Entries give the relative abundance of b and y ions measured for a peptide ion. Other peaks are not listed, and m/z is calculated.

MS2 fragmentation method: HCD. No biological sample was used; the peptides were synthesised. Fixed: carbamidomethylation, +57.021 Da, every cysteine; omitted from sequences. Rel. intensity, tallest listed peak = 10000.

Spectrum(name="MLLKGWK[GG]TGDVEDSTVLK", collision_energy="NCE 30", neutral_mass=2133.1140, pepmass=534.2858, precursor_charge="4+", peaks=[(147.113, 3601, "y1"), (245.132, 3301, "b2"), (260.197, 4199, "y2"), (358.216, 900, "b3"), (359.265, 1700, "y3"), (460.313, 1400, "y4"), (536.802, 1700, "b8 2+"), (547.345, 3000, "y5"), (622.826, 1300, "b10 2+"), (630.670, 600, "y16 3+"), (662.372, 10000, "y6"), (668.365, 1200, "y17 3+"), (672.361, 1801, "b11 2+"), (703.362, 800, "y12 2+"), (729.412, 2000, "b6"), (791.415, 5400, "y7"), (888.435, 800, "b15 2+"), (888.960, 700, "y15 2+"), (890.483, 1200, "y8"), (971.549, 800, "b7")])

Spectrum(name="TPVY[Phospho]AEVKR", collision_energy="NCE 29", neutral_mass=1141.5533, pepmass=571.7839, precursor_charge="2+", peaks=[(175.119, 800, "y1"), (199.108, 800, "b2"), (298.176, 600, "b3"), (303.214, 300, "y2"), (402.282, 500, "y3"), (423.199, 200, "y6 2+"), (472.734, 1801, "y7 2+"), (521.260, 10000, "y8 2+"), (531.325, 400, "y4"), (541.206, 500, "b4"), (602.362, 1100, "y5"), (612.243, 200, "b5"), (741.286, 300, "b6"), (840.354, 200, "b7"), (845.392, 2700, "y6"), (944.460, 2000, "y7"), (1041.513, 400, "y8")])

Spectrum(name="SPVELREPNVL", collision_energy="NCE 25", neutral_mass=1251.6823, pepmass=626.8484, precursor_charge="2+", peaks=[(132.102, 500, "y1"), (185.092, 1899, "b2"), (231.170, 1300, "y2"), (284.160, 1700, "b3"), (413.203, 1801, "b4"), (442.266, 1200, "y4"), (454.745, 300, "b8 2+"), (511.767, 8799, "b9 2+"), (526.287, 700, "b5"), (534.806, 500, "y9 2+"), (561.301, 10000, "b10 2+"), (571.309, 300, "y5"), (583.332, 2300, "y10 2+"), (682.388, 1100, "b6"), (727.410, 2000, "y6"), (811.431, 2200, "b7"), (840.494, 2900, "y7"), (908.484, 300, "b8"), (969.536, 4800, "y8"), (1022.527, 4800, "b9"), (1068.605, 2900, "y9"), (1121.595, 1000, "b10")])

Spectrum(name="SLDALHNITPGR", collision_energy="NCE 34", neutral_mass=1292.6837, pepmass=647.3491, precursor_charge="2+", peaks=[(175.119, 1400, "y1"), (201.123, 2800, "b2"), (232.140, 400, "y2"), (316.150, 6899, "b3"), (329.193, 5200, "y3"), (387.187, 4299, "b4"), (397.717, 6499, "y7 2+"), (430.241, 3999, "y4"), (454.259, 1100, "y8 2+"), (489.778, 1400, "y9 2+"), (500.271, 700, "b5"), (543.325, 3501, "y5"), (547.291, 2000, "y10 2+"), (603.833, 400, "y11 2+"), (637.330, 1700, "b6"), (657.368, 9800, "y6"), (751.373, 1600, "b7"), (794.427, 10000, "y7"), (864.457, 800, "b8"), (907.511, 2200, "y8"), (965.505, 500, "b9"), (978.548, 1200, "y9"), (1093.575, 2300, "y10")])

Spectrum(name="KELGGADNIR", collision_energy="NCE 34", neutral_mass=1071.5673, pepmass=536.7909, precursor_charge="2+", peaks=[(175.119, 2100, "y1"), (258.145, 1100, "b2"), (288.203, 300, "y2"), (371.229, 1200, "b3"), (402.246, 2000, "y3"), (408.222, 200, "y8 2+"), (428.250, 200, "b4"), (517.273, 700, "y4"), (556.309, 100, "b6"), (588.310, 500, "y5"), (645.331, 1600, "y6"), (671.336, 300, "b7"), (702.353, 7500, "y7"), (785.379, 300, "b8"), (815.437, 10000, "y8"), (898.463, 200, "b9"), (944.480, 5000, "y9")])

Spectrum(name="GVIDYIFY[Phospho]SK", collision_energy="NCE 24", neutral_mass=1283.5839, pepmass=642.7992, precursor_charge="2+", peaks=[(147.113, 200, "y1"), (157.097, 2400, "b2"), (234.145, 600, "y2"), (270.181, 2000, "b3"), (385.208, 1500, "b4"), (450.699, 400, "y6 2+"), (477.174, 2500, "y3"), (548.271, 2400, "b5"), (564.754, 4299, "y8 2+"), (614.289, 100, "y9 2+"), (624.243, 7798, "y4"), (661.356, 1200, "b6"), (737.327, 6401, "y5"), (808.424, 300, "b7"), (900.390, 5601, "y6"), (1015.417, 10000, "y7"), (1051.454, 200, "b8"), (1128.501, 3701, "y8")])

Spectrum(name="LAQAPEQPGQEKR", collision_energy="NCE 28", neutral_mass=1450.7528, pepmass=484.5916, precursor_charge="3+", peaks=[(175.119, 300, "y1"), (185.128, 1899, "b2"), (303.214, 600, "y2"), (313.187, 1400, "b3"), (357.698, 1200, "y6 2+"), (384.224, 700, "b4"), (421.728, 400, "y7 2+"), (432.257, 200, "y3"), (486.249, 300, "y8 2+"), (534.775, 10000, "y9 2+"), (570.294, 5801, "y10 2+"), (617.337, 400, "y5"), (634.323, 1801, "y11 2+"), (669.842, 2400, "y12 2+"), (714.389, 3999, "y6"), (842.448, 700, "y7"), (971.490, 300, "y8"), (1068.543, 1100, "y9"), (1139.580, 100, "y10")])

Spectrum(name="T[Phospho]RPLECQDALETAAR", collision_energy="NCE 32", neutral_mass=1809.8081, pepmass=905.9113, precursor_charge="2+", peaks=[(175.119, 1801, "y1"), (338.122, 600, "b2"), (418.241, 2800, "y4"), (731.405, 6099, "y7"), (737.354, 2100, "y13 2+"), (815.404, 10000, "y14 2+"), (846.432, 1000, "y8"), (1134.521, 2400, "y10"), (1263.563, 900, "y11"), (1473.700, 4800, "y13")])

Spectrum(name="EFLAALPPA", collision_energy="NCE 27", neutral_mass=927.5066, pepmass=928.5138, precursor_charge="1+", peaks=[(187.108, 800, "y2"), (277.118, 200, "b2"), (284.160, 10000, "y3"), (390.202, 400, "b3"), (397.245, 400, "y4"), (461.239, 600, "b4"), (532.277, 2000, "b5"), (645.361, 1000, "b6")])